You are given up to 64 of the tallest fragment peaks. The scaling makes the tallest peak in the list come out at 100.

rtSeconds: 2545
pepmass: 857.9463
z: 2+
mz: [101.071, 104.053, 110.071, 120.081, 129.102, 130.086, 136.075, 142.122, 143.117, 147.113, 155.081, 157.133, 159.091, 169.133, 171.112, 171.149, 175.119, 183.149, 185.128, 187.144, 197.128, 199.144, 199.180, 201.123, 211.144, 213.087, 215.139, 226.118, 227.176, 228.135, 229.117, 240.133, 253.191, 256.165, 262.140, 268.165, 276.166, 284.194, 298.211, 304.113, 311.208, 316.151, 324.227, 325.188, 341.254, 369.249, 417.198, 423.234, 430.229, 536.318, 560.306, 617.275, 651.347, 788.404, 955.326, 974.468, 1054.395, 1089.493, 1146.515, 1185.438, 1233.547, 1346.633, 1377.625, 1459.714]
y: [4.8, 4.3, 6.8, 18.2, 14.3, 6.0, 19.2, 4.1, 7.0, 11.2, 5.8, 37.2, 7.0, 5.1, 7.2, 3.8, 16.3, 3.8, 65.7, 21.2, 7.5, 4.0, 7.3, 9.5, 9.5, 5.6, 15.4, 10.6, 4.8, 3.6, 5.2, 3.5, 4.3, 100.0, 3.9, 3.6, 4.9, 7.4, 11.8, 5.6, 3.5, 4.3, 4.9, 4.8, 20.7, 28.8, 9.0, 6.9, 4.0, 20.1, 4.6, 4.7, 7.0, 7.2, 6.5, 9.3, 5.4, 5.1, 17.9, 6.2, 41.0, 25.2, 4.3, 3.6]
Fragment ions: 175.119 = y1+ +R; 276.166 = y2+ +T; 423.234 = y3+ +F; 536.318 = y4+ +L; 651.347 = y5+ +D; 788.404 = y6+ +H; 974.468 = y8+ +DA; 1089.493 = y9+ +D; 1146.515 = y10+ +G; 1233.547 = y11+ +S; 617.275 = y11++; 1346.633 = y12+ +L; 1459.714 = y13+ +I; 185.128 = b2+ +AL; 256.165 = b3+ +A; 369.249 = b4+ +I; 157.133 = a2+; 341.254 = a4+; 199.180 = int(IL-CO); 201.123 = int(LS); 227.176 = int(IL); 229.117 = int(DL); 298.211 = int(LAI); 110.071 = H immonium; 120.081 = F immonium
Leading candidate: ALAILSGDDAHDLFTR
Reliability: 90%
Not ruled out: n/a
PTMs: none | Calculated mass: 1713.8686 Da | Share of listed intensity explained: 65% | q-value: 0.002 | Neutral mass: 1713.878 Da | Order not fixed by the main ion series: A1-L2, D9-A10

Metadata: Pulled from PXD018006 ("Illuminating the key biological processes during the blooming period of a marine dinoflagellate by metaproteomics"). This sample is of Prorocentrum donghaiense origin. The peptides come from proteins digested with trypsin. Spectra were recorded on Q Exactive HF using HCD fragmentation.